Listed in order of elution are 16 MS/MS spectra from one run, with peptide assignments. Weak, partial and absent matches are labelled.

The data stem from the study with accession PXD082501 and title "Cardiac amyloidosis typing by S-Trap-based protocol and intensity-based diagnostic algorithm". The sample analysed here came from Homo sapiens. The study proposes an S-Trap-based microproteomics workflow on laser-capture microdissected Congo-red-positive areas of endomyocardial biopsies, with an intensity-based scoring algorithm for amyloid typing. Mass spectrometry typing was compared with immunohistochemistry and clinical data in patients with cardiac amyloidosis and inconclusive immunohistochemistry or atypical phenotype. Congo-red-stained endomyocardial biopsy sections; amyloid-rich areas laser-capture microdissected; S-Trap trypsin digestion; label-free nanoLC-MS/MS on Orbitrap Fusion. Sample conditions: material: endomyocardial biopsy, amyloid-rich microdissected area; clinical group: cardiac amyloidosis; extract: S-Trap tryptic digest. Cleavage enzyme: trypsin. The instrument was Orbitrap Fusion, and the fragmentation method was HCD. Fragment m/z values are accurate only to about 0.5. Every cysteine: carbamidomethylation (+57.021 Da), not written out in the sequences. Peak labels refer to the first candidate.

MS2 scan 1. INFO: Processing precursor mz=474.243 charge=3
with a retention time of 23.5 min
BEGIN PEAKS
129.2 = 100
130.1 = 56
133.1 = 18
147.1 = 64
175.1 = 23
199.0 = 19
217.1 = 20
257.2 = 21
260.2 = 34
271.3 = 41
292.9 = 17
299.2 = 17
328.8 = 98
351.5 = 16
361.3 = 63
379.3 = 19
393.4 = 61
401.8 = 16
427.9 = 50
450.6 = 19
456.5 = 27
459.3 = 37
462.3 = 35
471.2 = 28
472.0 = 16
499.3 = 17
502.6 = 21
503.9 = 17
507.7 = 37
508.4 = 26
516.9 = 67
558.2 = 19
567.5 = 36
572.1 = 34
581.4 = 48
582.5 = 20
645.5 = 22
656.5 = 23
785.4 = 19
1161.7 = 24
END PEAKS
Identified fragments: 129.2: a1 or y1-H2O, 147.1: y1, 260.2: y2, 271.3: a2 or b4²⁺, 299.2: b2, 328.8: b5²⁺, 393.4: b6²⁺, 516.9: b8²⁺, 581.4: b9²⁺, 656.5: b5, 785.4: b6, 1161.7: b9
Top hit: RK(me)LEDECSELK
Match confidence: medium
Close rivals: R(me)KLEDECSELK (very low)
The fragments leave the site open.
Neutral mass: 1419.707 Da

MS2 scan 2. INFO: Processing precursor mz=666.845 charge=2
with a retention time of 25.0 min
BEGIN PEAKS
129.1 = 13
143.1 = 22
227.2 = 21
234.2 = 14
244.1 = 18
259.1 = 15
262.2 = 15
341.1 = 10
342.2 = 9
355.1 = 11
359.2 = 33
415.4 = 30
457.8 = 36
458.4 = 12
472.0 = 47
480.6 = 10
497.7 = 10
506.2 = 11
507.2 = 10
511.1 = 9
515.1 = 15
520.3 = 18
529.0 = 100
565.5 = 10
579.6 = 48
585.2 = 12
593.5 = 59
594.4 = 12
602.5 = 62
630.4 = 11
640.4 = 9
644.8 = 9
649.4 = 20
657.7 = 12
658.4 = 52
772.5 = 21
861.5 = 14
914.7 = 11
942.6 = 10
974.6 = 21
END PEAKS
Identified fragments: 227.2: b2-NH3, 244.1: b2, 259.1: y2-H2O, 341.1: b3-H2O, 359.2: b3, 415.4: b8²⁺, 472.0: b4 or b9²⁺, 511.1: b5-H2O, 529.0: b10²⁺ or b5, 593.5: b11²⁺, 630.4: b6, 657.7: precursor-H2O²⁺, 772.5: b7, 861.5: y8, 942.6: b9, 974.6: y9
Top hit: SRDIGTK(me)GLNEE
Match confidence: fairly high
Mods: methylation on K7; Chemical formula: C54H93N17O22; Intensity explained: 49%; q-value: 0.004; Organism: Homo sapiens; Neutral mass: 1331.675 Da; Order not fixed by the main ion series: S1-R2, G5-T6, N10-E11

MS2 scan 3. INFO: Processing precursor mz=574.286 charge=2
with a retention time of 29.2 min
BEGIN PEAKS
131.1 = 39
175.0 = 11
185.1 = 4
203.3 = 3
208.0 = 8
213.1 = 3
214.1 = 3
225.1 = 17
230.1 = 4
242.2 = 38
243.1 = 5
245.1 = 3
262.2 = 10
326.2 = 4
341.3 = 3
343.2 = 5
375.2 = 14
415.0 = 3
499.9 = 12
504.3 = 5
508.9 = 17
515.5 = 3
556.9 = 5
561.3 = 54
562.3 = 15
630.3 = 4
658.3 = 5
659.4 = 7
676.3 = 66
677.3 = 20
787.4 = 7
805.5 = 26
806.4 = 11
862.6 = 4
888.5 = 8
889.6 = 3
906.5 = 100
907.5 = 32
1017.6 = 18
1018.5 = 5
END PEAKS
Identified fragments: 175.0: y1, 225.1: b2-NH3, 242.2: b2, 245.1: y2-NH3, 262.2: y2, 326.2: b3-NH3, 343.2: b3, 375.2: y3, 504.3: y4, 508.9: y9-H2O²⁺, 561.3: y5, 562.3: y5 M+1, 658.3: y6-H2O, 659.4: y6-NH3, 676.3: y6, 677.3: y6 M+1, 787.4: y7-H2O, 805.5: y7, 806.4: y7 M+1, 888.5: y8-H2O, 889.6: y8-H2O M+1, 906.5: y8, 907.5: y8 M+1
Top hit: LQTEN(deam)GELSR
Match confidence: low
Neutral mass: 1146.557 Da

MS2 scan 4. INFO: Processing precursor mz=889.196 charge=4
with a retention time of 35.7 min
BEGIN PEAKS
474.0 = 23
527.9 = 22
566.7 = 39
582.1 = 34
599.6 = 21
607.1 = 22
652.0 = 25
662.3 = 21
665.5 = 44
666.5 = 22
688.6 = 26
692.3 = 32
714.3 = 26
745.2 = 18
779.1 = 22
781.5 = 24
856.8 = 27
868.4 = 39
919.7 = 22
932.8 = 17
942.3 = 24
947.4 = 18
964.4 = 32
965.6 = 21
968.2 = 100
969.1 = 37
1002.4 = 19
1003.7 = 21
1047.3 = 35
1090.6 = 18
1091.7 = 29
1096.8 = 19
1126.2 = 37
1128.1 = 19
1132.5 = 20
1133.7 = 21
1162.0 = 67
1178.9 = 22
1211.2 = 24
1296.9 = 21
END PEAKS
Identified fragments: 566.7: b11²⁺, 652.0: b13²⁺, 665.5: y6, 666.5: y6 M+1, 714.3: b7, 919.7: y18²⁺, 947.4: b9-NH3 or y29³⁺, 964.4: b9, 968.2: y19²⁺, 1003.7: y20²⁺, 1047.3: y21²⁺, 1090.6: y11 or y22²⁺, 1126.2: y23²⁺, 1132.5: b11, 1162.0: y24²⁺, 1211.2: y25²⁺, 1296.9: b26²⁺
Top hit: SRPQASSYSPAVAASSAPATHTSYSEGPAAPAPKPR with an M+1 precursor
Match confidence: very low
Neutral mass: 3552.755 Da (M+1 peak)

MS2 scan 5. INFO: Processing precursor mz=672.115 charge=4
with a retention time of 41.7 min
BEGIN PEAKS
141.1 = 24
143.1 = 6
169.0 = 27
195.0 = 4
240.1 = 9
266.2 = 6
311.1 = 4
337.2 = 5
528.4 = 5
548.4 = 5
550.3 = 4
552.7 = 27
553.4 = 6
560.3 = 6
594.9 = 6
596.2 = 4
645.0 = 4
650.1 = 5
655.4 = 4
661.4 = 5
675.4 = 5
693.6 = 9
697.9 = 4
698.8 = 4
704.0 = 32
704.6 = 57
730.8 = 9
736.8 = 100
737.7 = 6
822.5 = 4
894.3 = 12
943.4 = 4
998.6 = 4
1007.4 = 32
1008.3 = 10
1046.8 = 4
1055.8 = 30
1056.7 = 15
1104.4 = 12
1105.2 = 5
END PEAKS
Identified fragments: no ion series assigned
Top hit: unassigned
Neutral mass: 2684.431 Da

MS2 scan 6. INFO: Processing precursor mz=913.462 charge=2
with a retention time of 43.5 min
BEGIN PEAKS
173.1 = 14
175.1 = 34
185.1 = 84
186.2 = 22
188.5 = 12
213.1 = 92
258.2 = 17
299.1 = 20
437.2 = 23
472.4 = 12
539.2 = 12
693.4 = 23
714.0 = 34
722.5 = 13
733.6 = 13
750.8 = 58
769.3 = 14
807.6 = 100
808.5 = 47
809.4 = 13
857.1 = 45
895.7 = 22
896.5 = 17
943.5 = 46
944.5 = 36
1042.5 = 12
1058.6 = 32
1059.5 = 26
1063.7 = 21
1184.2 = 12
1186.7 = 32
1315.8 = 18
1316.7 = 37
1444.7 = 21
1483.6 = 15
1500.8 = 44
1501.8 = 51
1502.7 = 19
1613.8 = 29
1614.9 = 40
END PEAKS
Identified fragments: 175.1: y1, 185.1: a2, 213.1: b2, 437.2: y3, 472.4: y8²⁺, 693.4: y6, 722.5: y12²⁺, 750.8: y13²⁺, 769.3: b14²⁺, 807.6: y14²⁺, 857.1: y15²⁺, 943.5: y8, 1058.6: y9, 1059.5: y9 M+1, 1186.7: y10, 1315.8: y11, 1483.6: y13-NH3, 1500.8: y13, 1501.8: y13 M+1, 1613.8: y14
Top hit: IVLGQEQDSYGGK(me)FDR
Match confidence: fairly high
Mods: methylation on K13; Chemical formula: C80H124N22O27; Intensity explained: 64%; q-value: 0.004; Organism: Homo sapiens; Neutral mass: 1824.909 Da; Order not fixed by the main ion series: S9-Y10, G11-K13

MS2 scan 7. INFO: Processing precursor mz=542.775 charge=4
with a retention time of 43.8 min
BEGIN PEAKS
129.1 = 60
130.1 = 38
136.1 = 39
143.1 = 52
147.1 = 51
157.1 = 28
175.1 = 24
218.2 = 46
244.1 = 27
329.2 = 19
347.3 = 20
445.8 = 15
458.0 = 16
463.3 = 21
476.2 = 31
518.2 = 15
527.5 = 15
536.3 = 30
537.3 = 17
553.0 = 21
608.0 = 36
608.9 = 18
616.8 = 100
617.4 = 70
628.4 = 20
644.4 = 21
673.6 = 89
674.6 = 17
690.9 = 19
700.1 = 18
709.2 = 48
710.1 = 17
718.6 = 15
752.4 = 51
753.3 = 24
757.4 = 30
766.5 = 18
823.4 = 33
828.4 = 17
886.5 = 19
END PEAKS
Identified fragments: 129.1: y1-H2O, 136.1: imm Y, 147.1: y1, 218.2: y2, 244.1: b2, 329.2: y3-H2O, 347.3: y3, 476.2: y4, 518.2: b4-H2O, 527.5: b13³⁺, 536.3: b4, 553.0: y9²⁺, 608.0: b15³⁺ or y10-H2O²⁺, 616.8: y10²⁺, 673.6: y11²⁺, 700.1: y12-H2O²⁺, 709.2: y12²⁺, 752.4: b6, 753.3: b6 M+1, 766.5: y13²⁺, 823.4: b7
Top hit: TK(me)YETDAIQRTEELEEAK
Match confidence: fairly high
Mods: methylation on K2; Chemical formula: C92H150N24O36; Intensity explained: 63%; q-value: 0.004; Neutral mass: 2167.071 Da; Order not fixed by the main ion series: T1-K2, Y3-E4, R10-E13

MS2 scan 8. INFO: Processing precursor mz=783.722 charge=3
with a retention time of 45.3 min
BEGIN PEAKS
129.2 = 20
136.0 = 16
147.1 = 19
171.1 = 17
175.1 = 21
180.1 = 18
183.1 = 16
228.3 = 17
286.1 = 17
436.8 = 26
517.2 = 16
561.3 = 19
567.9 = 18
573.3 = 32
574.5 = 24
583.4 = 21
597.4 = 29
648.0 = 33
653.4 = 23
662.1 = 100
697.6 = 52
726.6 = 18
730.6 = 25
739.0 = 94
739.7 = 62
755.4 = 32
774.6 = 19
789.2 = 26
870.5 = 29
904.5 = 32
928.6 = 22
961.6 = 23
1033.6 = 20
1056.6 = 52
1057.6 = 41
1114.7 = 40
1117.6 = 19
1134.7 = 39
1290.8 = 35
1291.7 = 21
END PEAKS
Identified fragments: 136.0: imm Y, 175.1: y1, 228.3: y2-H2O, 573.3: y5, 789.2: y7, 904.5: y8, 928.6: b17-H2O²⁺, 1114.7: y10
Top hit: IM(ox)AQNK(me)YGIGEPLDSEPETAR
Match confidence: very low
Close rivals: IMAQNK(me)YGIGEP(ox)LDSEPETAR (very low)
The fragments leave the site open.
Neutral mass: 2348.144 Da

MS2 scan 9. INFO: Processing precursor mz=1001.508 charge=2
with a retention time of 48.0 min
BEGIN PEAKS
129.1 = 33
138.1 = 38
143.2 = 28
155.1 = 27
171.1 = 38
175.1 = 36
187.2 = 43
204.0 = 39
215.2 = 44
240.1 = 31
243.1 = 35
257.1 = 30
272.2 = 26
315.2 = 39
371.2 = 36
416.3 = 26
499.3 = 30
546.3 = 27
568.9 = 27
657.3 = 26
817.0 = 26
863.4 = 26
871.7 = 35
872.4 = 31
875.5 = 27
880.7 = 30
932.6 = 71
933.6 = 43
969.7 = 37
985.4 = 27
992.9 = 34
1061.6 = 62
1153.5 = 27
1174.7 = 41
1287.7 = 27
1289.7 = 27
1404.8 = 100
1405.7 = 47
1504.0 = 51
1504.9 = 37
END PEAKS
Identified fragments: 129.1: y1-H2O, 215.2: a2, 243.1: b2, 371.2: b3, 499.3: b4, 546.3: y4, 657.3: y5-H2O, 875.5: y7, 880.7: y15²⁺, 932.6: y8, 933.6: y8 M+1, 992.9: precursor-H2O²⁺, 1061.6: y9, 1174.7: y10, 1289.7: y11, 1404.8: y12, 1405.7: y12 M+1, 1504.0: y13, 1504.9: y13 M+1
Top hit: LEQQVDDLEGSLEQEK(me)K
Match confidence: medium
Close rivals: LEQQVDDLEGSLEQE(me)KK (very low); LEQQVDDLEGSLEQEKK(me) (very low)
The fragments leave the site open.
Neutral mass: 2001.001 Da

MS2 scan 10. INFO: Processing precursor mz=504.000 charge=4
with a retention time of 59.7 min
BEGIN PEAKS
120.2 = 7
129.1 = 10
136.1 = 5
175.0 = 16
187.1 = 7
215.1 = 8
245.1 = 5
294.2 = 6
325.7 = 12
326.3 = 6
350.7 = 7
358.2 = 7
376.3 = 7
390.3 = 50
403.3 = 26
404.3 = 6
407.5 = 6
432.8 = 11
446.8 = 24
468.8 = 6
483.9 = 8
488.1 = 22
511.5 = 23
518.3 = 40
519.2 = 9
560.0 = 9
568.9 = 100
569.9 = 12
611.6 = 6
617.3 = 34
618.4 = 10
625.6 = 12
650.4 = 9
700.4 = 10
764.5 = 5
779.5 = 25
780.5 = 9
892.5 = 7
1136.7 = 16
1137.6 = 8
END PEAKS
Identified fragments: 175.0: y1, 294.2: b2, 325.7: b5²⁺, 390.3: b6²⁺, 403.3: y3, 404.3: y3 M+1, 407.5: b3, 446.8: b7²⁺, 511.5: b8²⁺, 518.3: y4, 519.2: y4 M+1, 560.0: b9-H2O²⁺, 568.9: b9²⁺, 617.3: y5, 618.4: y5 M+1, 625.6: b10²⁺, 650.4: b5, 764.5: y6, 779.5: b6, 780.5: b6 M+1, 892.5: b7, 1136.7: b9, 1137.6: b9 M+1
Top hit: HRLQN(deam)EIEDLM(ox)VDVER
Match confidence: medium
Close rivals: HRLQ(deam)NEIEDLM(ox)VDVER (very low)
The fragments leave the site open.
Neutral mass: 2011.971 Da

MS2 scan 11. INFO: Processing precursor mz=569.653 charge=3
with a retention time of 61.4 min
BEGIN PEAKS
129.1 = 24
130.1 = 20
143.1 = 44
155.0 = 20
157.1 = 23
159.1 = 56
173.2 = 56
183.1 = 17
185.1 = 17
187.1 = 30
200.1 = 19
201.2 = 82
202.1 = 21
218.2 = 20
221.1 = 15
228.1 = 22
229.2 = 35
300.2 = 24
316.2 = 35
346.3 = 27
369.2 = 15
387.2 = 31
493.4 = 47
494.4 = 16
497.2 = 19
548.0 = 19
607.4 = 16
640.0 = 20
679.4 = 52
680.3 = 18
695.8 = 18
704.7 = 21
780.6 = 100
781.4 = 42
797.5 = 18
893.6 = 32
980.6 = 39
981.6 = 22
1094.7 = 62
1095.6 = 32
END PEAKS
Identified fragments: 129.1: y1-H2O, 173.2: a2, 183.1: b2-H2O, 201.2: b2, 300.2: b3, 346.3: y3, 493.4: y4, 494.4: y4 M+1, 548.0: y10²⁺, 640.0: y12²⁺, 679.4: y6, 680.3: y6 M+1, 704.7: y13²⁺, 780.6: y7, 781.4: y7 M+1, 797.5: y15²⁺, 893.6: y8, 980.6: y9, 981.6: y9 M+1, 1094.7: y10, 1095.6: y10 M+1
Top hit: LSVEALNSLTGEFK(me)GK
Match confidence: low
Close rivals: LSVEALNSLTGEFKGK(me) (very low)
The fragments leave the site open.
Neutral mass: 1705.937 Da

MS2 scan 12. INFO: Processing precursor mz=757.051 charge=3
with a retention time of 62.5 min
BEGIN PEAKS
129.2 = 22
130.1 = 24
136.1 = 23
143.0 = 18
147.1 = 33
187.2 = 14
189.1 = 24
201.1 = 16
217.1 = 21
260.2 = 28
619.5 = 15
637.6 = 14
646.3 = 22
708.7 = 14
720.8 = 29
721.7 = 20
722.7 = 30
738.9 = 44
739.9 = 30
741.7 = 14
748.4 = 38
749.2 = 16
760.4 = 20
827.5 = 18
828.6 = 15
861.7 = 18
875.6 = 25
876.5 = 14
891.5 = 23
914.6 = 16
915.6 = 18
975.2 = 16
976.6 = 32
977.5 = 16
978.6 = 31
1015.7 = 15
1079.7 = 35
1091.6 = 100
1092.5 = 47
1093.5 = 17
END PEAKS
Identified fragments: 129.2: y1-H2O, 130.1: y1-NH3, 147.1: y1, 187.2: y3²⁺, 189.1: a2, 217.1: b2, 260.2: y2, 619.5: b5, 637.6: b11-H2O²⁺, 646.3: b11²⁺, 748.4: b6, 749.2: b6 M+1, 760.4: y6-NH3, 861.7: b7, 891.5: y7, 976.6: b8, 977.5: b8 M+1, 978.6: y8, 1079.7: y9, 1091.6: b9 or y18²⁺
Top hit: SEFK(me)LELDDVTSNM(ox)EQIIK
Match confidence: medium
Neutral mass: 2268.131 Da

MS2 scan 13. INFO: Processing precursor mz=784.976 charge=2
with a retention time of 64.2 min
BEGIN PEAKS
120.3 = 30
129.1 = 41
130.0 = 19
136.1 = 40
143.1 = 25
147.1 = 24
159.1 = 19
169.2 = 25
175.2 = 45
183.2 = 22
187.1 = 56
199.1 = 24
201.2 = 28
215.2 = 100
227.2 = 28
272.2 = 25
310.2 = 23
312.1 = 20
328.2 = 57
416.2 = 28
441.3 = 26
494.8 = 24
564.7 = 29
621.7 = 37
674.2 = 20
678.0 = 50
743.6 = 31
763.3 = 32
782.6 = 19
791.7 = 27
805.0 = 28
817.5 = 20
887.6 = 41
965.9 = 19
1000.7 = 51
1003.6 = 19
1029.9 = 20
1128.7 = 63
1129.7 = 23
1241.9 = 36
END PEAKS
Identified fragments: 175.2: y1, 187.1: a2, 215.2: b2, 310.2: b3-H2O, 328.2: b3, 441.3: b4, 621.7: y10²⁺, 678.0: y11²⁺, 887.6: y7, 1000.7: y8, 1128.7: y9, 1129.7: y9 M+1, 1241.9: y10
Top hit: TLLLQIAK(me)QELER
Match confidence: fairly high
Mods: methylation on K8; Chemical formula: C70H125N19O21; Intensity explained: 47%; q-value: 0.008; Organism: Homo sapiens; Neutral mass: 1567.937 Da; Order not fixed by the main ion series: T1-L2, A7-E12

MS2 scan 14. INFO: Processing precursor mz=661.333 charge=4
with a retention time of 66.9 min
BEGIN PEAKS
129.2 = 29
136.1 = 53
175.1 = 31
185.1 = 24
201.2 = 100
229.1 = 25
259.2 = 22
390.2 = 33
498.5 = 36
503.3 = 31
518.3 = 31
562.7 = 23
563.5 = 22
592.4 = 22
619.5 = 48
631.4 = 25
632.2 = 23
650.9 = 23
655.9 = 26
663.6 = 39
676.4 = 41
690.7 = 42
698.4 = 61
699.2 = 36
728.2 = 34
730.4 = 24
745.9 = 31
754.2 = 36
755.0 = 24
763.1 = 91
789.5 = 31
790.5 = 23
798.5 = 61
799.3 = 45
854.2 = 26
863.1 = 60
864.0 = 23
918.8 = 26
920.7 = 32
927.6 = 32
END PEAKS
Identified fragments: 175.1: y1, 201.2: y3²⁺, 259.2: b2-H2O, 390.2: b3, 498.5: y8²⁺, 518.3: b4, 619.5: y10²⁺, 676.4: b6, 698.4: y12²⁺, 763.1: y13²⁺, 789.5: b7 or y21³⁺, 798.5: y14²⁺, 854.2: y15-H2O²⁺, 863.1: y15²⁺, 927.6: y16²⁺
Top hit: M(ox)ELQSALEEAEASLEHEEGK(me)ILR
Match confidence: low
Close rivals: M(ox)ELQSALEEAEASLEHE(me)EGKILR (very low); M(ox)ELQSALEEAEASLEHEE(me)GKILR (very low)
The fragments leave the site open.
Organism: Homo sapiens; Neutral mass: 2641.303 Da

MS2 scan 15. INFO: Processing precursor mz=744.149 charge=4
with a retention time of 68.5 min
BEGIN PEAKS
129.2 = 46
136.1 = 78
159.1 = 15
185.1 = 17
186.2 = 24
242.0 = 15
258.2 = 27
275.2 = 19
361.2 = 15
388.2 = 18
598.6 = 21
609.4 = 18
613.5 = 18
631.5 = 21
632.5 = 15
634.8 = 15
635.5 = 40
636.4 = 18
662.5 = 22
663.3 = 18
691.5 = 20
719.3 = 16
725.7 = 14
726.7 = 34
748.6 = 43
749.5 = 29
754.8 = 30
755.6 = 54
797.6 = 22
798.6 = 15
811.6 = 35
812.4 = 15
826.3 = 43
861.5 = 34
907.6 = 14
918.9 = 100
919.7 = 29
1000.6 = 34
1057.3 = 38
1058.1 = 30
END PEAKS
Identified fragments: 129.2: y1-H2O, 136.1: imm Y, 186.2: b2, 258.2: y2-NH3, 275.2: y2, 388.2: y3, 609.4: b11²⁺, 635.5: y5, 636.4: y5 M+1, 726.7: b13²⁺, 748.6: y6, 754.8: b14²⁺, 797.6: y14²⁺, 811.6: b15²⁺, 918.9: b17²⁺, 1057.3: b19²⁺
Top hit: GKPEAHFSLIHYAGIVDYNIIGW(kyn)LQK
Match confidence: fairly high
Mods: oxidation to kynurenine on W23; Chemical formula: C140H209N35O37; Intensity explained: 52%; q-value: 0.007; Organism: Homo sapiens; Neutral mass: 2972.567 Da; Order not fixed by the main ion series: G1-K2, P3-H11, V16-D17, Y18-N19, G22-W23, Q25-K26

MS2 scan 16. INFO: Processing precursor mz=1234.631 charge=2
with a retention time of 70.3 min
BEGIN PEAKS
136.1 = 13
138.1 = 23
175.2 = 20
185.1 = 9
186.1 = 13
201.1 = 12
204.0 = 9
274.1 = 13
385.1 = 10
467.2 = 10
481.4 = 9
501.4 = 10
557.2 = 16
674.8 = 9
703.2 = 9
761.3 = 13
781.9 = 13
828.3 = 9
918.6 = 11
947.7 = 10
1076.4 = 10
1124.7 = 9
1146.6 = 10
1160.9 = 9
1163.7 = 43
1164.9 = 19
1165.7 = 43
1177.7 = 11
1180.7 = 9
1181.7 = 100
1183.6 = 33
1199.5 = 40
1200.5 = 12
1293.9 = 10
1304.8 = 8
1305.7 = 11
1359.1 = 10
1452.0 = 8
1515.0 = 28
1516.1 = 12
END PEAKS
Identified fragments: 175.2: y1, 274.1: y2, 501.4: y5, 761.3: y7, 947.7: y9, 1146.6: b12-H2O, 1304.8: y12, 1515.0: y14, 1516.1: y14 M+1
Top hit: GLDLNGGPDDPLQQTGQ(deam)LFGGLVR
Match confidence: medium
Close rivals: GLDLNGGPDDPLQ(deam)QTGQLFGGLVR (very low); GLDLNGGPDDPLQQ(deam)TGQLFGGLVR (very low)
The fragments leave the site open.
Organism: Homo sapiens; Neutral mass: 2467.247 Da